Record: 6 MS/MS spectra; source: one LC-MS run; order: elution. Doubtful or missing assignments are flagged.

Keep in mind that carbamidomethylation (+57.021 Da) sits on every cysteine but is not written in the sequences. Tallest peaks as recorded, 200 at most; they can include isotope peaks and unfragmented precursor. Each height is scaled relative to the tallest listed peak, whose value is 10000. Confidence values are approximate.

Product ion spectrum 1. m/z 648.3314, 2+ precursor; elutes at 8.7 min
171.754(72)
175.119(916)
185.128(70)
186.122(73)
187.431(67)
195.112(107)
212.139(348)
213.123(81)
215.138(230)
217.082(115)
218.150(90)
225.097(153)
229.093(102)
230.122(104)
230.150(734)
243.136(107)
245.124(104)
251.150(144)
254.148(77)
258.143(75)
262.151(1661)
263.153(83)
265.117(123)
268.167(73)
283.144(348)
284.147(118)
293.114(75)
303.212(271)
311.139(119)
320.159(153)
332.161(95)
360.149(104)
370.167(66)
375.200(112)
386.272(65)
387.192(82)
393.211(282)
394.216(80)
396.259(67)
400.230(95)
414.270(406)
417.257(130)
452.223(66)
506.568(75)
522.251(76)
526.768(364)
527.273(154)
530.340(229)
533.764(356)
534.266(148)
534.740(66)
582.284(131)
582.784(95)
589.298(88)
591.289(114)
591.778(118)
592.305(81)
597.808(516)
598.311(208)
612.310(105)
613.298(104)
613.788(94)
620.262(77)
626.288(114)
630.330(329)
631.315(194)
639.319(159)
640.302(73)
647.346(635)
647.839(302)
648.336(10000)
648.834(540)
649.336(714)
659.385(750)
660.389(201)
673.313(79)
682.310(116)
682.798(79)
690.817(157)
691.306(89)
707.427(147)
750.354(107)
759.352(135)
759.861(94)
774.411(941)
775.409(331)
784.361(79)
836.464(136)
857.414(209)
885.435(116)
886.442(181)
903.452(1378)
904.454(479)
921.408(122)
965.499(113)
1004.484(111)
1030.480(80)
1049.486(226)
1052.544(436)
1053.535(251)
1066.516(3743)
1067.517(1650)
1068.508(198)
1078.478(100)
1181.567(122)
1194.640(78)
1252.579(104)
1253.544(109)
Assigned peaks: y1 = 175.119, y2 = 303.212, y3 = 417.257, y4 = 530.340, y5 = 659.385, y6 = 774.411, y7 = 903.452, y7++ = 452.223, y8 = 1066.516, y8++ = 533.764, y9++ = 597.808, b2 = 230.150, b3 = 393.211, b4 = 522.251, y3-NH3 = 400.230, y7-H2O = 885.435, y8-NH3 = 1049.486, y9-NH3++ = 589.298, b2-H2O = 212.139, b2-NH3 = 213.123, b3-H2O = 375.200, b5-NH3 = 620.262, precursor-H2O++ = 639.319, precursor++ = 648.336, int. EI-CO = 215.138, int. EI = 243.136, int. YE-CO = 265.117, int. YE = 293.114, b3 isotope = 394.216, y8++ isotope = 534.266, y9++ isotope = 598.311, precursor++ isotope = 648.834, precursor++ 2nd isotope = 649.336, y5 isotope = 660.389, y6 isotope = 775.409, y7 isotope = 904.454, y8 isotope = 1067.517
Proposed peptides:
- TKYEDEINKR - very high, 99%
Share of listed intensity explained: 70%
Bond coverage: 9 of 9
Residues the ladder does not order: none

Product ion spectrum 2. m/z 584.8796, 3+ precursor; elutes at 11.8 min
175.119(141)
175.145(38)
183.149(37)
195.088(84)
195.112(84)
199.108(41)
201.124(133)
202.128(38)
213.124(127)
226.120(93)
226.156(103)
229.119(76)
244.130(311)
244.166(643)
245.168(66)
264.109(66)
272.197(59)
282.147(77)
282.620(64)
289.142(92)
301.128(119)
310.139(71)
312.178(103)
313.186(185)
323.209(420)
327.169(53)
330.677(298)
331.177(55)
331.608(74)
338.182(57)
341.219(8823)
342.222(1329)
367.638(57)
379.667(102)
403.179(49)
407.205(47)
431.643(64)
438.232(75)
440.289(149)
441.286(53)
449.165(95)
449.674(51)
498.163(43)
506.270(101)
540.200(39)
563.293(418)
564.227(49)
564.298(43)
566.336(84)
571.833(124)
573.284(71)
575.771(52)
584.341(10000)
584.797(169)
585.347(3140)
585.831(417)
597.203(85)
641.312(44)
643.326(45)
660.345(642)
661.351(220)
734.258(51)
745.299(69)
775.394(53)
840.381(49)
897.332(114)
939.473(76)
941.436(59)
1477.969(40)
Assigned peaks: y1 = 175.119, y2 = 338.182, y6++ = 379.667, b2 = 301.128, b8++ = 498.163, y3-H3PO4 = 407.205, y4-H3PO4 = 506.270, y5-H3PO4 = 563.293, y5-H3PO4++ = 282.147, y6-H3PO4 = 660.345, y6-H3PO4++ = 330.677, b5-H2O = 564.227, b5-H2O++ = 282.620, b7-H2O++ = 431.643, b8-H3PO4 = 897.332, b8-H3PO4++ = 449.165, y6-H3PO4++ isotope = 331.177, y5-H3PO4 isotope = 564.298, y6-H3PO4 isotope = 661.351
Proposed peptides:
- YHGHSMS[Phospho]DPGVS[Phospho]YR - low, 45%
- YHGHS[Phospho]MSDPGVS[Phospho]YR - low, 45%
The fragments leave the site open.

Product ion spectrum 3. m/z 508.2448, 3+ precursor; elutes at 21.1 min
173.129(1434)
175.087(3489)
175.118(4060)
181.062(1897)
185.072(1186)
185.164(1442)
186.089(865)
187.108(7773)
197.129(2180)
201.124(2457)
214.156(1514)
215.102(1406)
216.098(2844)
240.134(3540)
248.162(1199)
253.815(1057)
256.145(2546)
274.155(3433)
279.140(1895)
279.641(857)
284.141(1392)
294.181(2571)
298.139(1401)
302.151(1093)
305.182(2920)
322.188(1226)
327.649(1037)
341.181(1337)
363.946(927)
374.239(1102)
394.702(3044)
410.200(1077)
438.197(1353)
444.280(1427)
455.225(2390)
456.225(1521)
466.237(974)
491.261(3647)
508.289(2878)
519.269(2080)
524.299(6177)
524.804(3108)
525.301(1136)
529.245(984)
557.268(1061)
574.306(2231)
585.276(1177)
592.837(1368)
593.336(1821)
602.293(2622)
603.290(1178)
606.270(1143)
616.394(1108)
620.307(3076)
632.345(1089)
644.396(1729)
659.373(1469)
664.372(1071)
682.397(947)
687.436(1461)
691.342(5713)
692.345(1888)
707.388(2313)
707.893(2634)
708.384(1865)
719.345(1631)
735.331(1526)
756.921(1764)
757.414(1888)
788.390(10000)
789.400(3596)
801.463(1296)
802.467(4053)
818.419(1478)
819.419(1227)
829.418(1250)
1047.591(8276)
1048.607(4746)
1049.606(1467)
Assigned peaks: y2 = 248.162, y3 = 305.182, y4 = 491.261, y6 = 691.342, y7 = 788.390, y7++ = 394.702, b5 = 620.307, b6 = 735.331, b2-H2O = 240.134, b3-H2O = 341.181, b4-H2O = 455.225, b5-H2O = 602.293, int. PAE = 298.139, b4-H2O isotope = 456.225, y6 isotope = 692.345, y7 isotope = 789.400
Proposed peptides:
- EKTNFDPAEWGTK - very high, 99%
Share of listed intensity explained: 28%
Bond coverage: 6 of 12
Residues the ladder does not order: E1-F5, A8-E9, T12-K13

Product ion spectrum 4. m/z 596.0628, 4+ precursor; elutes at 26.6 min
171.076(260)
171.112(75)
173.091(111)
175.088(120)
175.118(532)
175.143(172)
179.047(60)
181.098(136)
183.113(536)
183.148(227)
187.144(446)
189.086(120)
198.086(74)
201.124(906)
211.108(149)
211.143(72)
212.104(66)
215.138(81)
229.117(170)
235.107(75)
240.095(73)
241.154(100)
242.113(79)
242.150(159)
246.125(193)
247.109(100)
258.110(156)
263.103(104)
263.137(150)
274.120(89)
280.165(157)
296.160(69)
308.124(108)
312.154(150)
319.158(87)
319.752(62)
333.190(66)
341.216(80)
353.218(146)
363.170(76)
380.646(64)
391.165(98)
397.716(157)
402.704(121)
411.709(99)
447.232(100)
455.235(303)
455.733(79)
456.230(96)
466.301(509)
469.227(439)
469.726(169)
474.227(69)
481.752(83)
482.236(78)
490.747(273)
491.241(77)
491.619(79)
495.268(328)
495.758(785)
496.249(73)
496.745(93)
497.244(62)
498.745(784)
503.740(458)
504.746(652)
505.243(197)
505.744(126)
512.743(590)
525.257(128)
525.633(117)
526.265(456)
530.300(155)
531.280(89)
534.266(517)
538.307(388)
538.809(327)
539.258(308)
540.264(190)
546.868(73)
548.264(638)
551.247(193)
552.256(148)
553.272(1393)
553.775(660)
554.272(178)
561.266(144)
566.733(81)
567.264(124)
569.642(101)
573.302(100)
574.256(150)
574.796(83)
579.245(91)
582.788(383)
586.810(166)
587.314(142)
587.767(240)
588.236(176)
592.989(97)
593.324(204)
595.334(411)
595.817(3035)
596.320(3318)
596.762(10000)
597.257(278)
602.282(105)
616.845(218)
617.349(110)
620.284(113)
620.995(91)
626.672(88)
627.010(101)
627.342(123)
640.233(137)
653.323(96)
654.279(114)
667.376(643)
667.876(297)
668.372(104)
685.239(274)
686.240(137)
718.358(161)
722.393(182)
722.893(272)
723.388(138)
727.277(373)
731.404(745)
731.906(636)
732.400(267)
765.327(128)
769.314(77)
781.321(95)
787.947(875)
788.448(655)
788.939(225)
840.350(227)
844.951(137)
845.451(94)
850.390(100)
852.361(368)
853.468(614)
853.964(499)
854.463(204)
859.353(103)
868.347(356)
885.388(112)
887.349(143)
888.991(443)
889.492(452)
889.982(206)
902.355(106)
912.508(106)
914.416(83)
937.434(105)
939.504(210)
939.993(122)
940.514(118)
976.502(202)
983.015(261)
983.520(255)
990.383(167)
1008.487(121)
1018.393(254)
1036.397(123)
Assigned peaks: y1 = 175.118, y10++ = 616.845, y11++ = 667.376, y12++ = 731.404, y13++ = 787.947, y13+++ = 525.633, y14++ = 853.468, y15++ = 888.991, y15+++ = 592.989, y16++ = 939.504, y16+++ = 626.672, y17++ = 983.015, b2 = 229.117, y12-H2O++ = 722.393, y12-NH3++ = 722.893, y14-NH3++ = 844.951, b2-H2O = 211.108, b3-H2O = 312.154, a2 = 201.124, int. STAM = 391.165, y15+++ isotope = 593.324, y10++ isotope = 617.349, y16+++ isotope = 627.010, y16+++ 2nd isotope = 627.342, y11++ isotope = 667.876, y11++ 2nd isotope = 668.372, y12++ isotope = 731.906, y13++ isotope = 788.448, y14-NH3++ isotope = 845.451, y14++ isotope = 853.964, y14++ 2nd isotope = 854.463, y15++ isotope = 889.492, y17++ isotope = 983.520
Proposed peptides:
- EVTSSTAMIQTSKTEITELRR - very high, 99%
Share of listed intensity explained: 20%
Bond coverage: 10 of 20
Residues the ladder does not order: E1-V2, T3-S4, S12-R20

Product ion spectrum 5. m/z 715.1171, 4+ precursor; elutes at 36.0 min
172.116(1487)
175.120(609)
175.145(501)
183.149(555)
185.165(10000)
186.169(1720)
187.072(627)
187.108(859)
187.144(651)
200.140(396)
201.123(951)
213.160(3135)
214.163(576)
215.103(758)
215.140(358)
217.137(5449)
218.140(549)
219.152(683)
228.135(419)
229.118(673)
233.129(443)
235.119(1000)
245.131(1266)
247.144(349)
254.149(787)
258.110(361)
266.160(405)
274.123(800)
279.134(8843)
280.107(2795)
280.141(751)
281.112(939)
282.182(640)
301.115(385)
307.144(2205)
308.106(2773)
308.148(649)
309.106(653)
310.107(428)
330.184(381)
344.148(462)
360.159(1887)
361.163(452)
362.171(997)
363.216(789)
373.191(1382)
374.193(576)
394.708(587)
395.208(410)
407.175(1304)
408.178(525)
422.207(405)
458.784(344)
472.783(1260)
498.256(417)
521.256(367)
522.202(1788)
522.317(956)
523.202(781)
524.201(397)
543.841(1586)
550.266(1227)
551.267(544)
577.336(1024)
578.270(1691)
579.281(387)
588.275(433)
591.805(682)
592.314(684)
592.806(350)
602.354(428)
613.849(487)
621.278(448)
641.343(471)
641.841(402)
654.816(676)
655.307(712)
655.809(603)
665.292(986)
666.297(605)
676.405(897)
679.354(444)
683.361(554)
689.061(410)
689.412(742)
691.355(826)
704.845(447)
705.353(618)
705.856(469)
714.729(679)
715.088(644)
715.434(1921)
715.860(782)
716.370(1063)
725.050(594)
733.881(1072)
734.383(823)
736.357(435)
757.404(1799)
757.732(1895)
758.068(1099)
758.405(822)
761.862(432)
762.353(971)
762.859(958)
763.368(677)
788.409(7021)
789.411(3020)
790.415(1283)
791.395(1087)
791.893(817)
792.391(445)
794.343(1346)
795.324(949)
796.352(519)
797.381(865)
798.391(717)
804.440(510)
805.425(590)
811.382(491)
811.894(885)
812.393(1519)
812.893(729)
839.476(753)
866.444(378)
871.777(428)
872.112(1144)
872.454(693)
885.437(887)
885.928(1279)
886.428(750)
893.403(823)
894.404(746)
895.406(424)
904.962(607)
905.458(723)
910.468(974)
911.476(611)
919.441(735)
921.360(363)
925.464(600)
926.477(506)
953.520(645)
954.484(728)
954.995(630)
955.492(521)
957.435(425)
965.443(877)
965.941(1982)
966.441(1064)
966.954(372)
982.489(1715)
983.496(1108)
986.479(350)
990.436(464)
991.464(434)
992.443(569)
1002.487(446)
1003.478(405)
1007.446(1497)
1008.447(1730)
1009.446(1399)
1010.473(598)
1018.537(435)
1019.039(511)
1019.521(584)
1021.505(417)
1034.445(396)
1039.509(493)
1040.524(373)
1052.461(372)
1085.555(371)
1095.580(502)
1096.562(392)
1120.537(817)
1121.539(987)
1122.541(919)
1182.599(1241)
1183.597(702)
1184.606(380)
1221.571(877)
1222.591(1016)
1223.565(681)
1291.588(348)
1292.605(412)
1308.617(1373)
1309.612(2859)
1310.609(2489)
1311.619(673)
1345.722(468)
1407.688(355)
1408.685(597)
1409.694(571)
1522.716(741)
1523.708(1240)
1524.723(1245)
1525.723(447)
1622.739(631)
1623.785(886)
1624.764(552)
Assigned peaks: y1 = 175.120, y5 = 521.256, y6 = 578.270, y7 = 691.355, y8 = 788.409, y8++ = 394.708, y9 = 925.464, y10 = 982.489, y11 = 1095.580, y12 = 1182.599, y12++ = 591.805, y13++ = 641.343, y16++ = 733.881, y17++ = 791.395, y19++ = 904.962, y20++ = 954.484, y21++ = 1018.537, y21+++ = 679.354, y22+++ = 725.050, y23+++ = 757.404, y26+++ = 871.777, b2 = 245.131, b3 = 360.159, b5 = 588.275, a2 = 217.137, int. GAV = 228.135, int. DGGA = 301.115, int. DLD = 344.148, int. PHK = 363.216, int. PHKVNI = 689.412, a2 isotope = 218.140, b3 isotope = 361.163, y8++ isotope = 395.208, y13++ isotope = 641.841, y16++ isotope = 734.383, y23+++ isotope = 757.732, y23+++ 2nd isotope = 758.068, y23+++ 3rd isotope = 758.405, y8 isotope = 789.411, y8 2nd isotope = 790.415, y17++ isotope = 791.893, y17++ 2nd isotope = 792.391, y26+++ isotope = 872.112, y26+++ 2nd isotope = 872.454, y19++ isotope = 905.458, y10 isotope = 983.496, y21++ isotope = 1019.039, y12 isotope = 1183.597, y12 2nd isotope = 1184.606
Proposed peptides:
- MLDLDPHKVNIDGGAVSLGHPIGMSGAR - very high, 99%
Share of listed intensity explained: 27%
Bond coverage: 19 of 27
Residues the ladder does not order: M1-L2, L4-D5, N10-I11, G13-A15, M24-A27
Likely also present: VICFVDVSTLNVEDKDCK, 3+, precursor 714.35. Ions: b2 = 213.160, y2 = 307.144, b3 = 373.191, y4 = 550.266, y5 = 665.292, y7 = 893.403, y8 = 1007.446, b9 = 1021.505, y9 = 1120.537, y10 = 1221.571, y11 = 1308.617, y12 = 1407.688, y13 = 1522.716

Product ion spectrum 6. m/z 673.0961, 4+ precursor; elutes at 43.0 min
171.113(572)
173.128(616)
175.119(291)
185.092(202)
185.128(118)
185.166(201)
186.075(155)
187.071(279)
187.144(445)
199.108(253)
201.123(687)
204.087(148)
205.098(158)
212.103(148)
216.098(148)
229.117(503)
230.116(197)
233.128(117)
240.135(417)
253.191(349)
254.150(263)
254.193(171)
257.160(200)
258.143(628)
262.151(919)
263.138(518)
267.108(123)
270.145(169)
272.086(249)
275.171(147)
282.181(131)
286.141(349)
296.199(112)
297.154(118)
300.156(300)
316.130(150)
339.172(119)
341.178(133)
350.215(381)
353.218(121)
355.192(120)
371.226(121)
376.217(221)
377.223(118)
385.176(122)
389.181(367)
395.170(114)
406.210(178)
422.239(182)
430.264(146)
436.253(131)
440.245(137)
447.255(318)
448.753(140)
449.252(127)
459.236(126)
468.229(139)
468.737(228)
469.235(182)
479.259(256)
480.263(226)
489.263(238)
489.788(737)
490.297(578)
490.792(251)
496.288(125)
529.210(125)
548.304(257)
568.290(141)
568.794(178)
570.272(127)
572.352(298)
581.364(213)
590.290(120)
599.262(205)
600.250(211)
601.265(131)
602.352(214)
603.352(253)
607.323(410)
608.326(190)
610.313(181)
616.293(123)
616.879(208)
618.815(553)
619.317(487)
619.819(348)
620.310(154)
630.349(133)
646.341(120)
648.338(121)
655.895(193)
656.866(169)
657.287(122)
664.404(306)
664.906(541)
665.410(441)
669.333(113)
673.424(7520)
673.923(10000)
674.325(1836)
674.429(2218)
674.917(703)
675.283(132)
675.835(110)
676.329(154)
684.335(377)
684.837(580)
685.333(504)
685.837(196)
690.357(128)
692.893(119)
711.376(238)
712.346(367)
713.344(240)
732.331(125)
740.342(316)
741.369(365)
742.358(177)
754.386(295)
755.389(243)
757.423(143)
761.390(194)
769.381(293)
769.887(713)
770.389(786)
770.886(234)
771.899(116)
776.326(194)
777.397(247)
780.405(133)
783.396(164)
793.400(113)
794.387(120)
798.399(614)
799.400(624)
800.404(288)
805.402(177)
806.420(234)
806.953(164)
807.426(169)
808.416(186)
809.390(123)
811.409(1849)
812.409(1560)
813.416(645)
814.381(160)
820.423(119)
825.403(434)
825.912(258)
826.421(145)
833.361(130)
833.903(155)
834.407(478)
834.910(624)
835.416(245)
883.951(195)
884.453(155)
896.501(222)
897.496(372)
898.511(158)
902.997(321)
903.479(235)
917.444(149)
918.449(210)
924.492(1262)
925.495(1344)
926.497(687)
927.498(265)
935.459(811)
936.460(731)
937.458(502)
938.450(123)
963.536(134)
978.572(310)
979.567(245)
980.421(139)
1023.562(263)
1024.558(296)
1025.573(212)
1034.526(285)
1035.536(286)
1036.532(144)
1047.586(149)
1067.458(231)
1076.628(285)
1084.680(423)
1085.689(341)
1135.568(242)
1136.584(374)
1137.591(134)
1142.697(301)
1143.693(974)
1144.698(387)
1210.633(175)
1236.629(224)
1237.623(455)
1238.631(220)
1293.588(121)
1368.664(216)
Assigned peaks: y2 = 275.171, y3 = 376.217, y4 = 447.255, y5 = 548.304, y6 = 711.376, y7 = 798.399, y8 = 935.459, y8++ = 468.229, y9 = 1034.526, y10 = 1135.568, y10++ = 568.290, y11 = 1236.629, y11++ = 618.815, y12++ = 684.335, y14++ = 769.381, y15++ = 833.903, b3 = 350.215, b4 = 479.259, b4++ = 240.135, b5 = 607.323, b6 = 754.386, b7 = 811.409, b7++ = 406.210, b8 = 924.492, b9 = 1023.562, y2-H2O = 257.160, y2-NH3 = 258.143, y8-H2O = 917.444, y15-NH3++ = 825.403, b5-NH3 = 590.290, b7-H2O = 793.400, b7-NH3 = 794.387, a2 = 185.166, a8 = 896.501, int. VEG = 286.141, int. EGL = 300.156, int. HEQ = 395.170, y3 isotope = 377.223, y10++ isotope = 568.794, b5 isotope = 608.326, y11++ isotope = 619.317, y11++ 2nd isotope = 619.819, y12++ isotope = 684.837, y12++ 2nd isotope = 685.333, y12++ 3rd isotope = 685.837, b6 isotope = 755.389, y7 isotope = 799.400, y7 2nd isotope = 800.404, b7 isotope = 812.409, b7 2nd isotope = 813.416, y15-NH3++ isotope = 825.912, y15-NH3++ 2nd isotope = 826.421, b8 isotope = 925.495, b8 2nd isotope = 926.497, b8 3rd isotope = 927.498, y8 isotope = 936.460, y8 2nd isotope = 937.458, b9 isotope = 1024.558, y9 isotope = 1035.536, y9 2nd isotope = 1036.532
Proposed peptides:
- VIHEQFGIVEGLMTTVHSYTATQK - very high, 99%
Share of listed intensity explained: 30%
Bond coverage: 19 of 23
Residues the ladder does not order: V1-H3, G11-L12, Q23-K24

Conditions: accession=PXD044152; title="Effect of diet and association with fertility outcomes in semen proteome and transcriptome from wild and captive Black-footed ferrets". Source organism: Mustela nigripes. Semen from wild and captive black-footed ferrets kept on different diets (wild prairie dog diet, control horsemeat diet, vitamin E supplemented diet, carcass diet) was profiled by proteomics and transcriptomics to explore links between diet, captivity and fertility. For proteomics, semen from animals of the same diet group was pooled because protein amounts were small. Semen pellets lysed in RIPA buffer with protease/phosphatase inhibitors; S-Trap tryptic digestion; C18 nanoLC (60 min) on Orbitrap Exploris 480, data-dependent top-30 HCD acquisition; label-free quantification with MSFragger/IonQuant. Conditions of this sample: material: semen (pooled by diet group); method: C18 nanoLC 60 min, Orbitrap Exploris 480, data-dependent acquisition. Enzyme used for proteolysis: trypsin.